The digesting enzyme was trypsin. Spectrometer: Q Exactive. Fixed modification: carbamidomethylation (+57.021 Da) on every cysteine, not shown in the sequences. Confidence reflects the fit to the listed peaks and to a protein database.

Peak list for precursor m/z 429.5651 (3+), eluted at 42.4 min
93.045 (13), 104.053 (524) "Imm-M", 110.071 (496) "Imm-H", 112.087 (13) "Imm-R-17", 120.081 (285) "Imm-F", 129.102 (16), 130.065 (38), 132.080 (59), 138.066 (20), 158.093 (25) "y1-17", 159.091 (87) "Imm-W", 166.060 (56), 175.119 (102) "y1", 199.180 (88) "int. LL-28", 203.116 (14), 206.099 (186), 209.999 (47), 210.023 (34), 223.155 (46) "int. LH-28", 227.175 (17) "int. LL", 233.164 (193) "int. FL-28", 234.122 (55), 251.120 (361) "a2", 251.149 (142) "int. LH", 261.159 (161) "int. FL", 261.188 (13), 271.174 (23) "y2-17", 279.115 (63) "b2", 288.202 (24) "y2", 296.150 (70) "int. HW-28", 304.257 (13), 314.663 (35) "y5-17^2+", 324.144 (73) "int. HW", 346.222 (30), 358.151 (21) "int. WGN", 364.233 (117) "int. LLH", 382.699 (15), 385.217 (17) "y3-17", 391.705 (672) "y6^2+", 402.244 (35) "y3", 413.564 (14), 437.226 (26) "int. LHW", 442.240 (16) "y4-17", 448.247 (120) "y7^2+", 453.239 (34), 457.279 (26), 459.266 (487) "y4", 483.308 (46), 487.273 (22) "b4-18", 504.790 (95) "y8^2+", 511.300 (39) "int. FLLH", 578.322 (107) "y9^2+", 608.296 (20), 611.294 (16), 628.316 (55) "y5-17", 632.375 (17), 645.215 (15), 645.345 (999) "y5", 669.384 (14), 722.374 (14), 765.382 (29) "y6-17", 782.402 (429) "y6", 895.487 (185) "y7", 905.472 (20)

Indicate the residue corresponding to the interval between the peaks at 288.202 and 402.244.
Peak-to-peak difference 114.042; matches asparagine (N), residue mass 114.043.

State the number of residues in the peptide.
10 residues.

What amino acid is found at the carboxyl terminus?
R, that is, arginine.

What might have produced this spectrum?
MFLLHWGNLR, probability 99%

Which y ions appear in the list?
y1, y2, y3, y4, y5, y6, y7, y8 and y9.

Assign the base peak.
Peak at m/z 645.345, assigned y5: the last 5 residues (WGNLR), charge 1+.

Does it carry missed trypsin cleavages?
No, none.